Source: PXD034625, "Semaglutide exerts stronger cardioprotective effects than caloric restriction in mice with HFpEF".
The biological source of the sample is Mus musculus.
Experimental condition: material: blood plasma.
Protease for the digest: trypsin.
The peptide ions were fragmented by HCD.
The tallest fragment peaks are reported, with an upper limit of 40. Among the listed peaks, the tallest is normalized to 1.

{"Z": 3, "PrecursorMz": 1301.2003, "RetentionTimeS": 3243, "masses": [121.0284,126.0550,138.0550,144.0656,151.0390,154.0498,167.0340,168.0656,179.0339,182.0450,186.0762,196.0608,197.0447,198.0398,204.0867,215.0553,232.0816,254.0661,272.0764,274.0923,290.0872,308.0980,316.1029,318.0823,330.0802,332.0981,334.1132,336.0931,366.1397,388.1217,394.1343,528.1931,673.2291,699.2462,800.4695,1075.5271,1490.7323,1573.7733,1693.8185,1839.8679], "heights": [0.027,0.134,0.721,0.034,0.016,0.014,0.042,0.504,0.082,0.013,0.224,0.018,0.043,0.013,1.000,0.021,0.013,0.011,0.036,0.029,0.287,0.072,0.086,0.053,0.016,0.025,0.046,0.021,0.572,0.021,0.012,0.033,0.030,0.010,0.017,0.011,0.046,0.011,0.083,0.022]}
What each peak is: nothing assigned
Interpretation: none found
Neutral mass: 3900.579 Da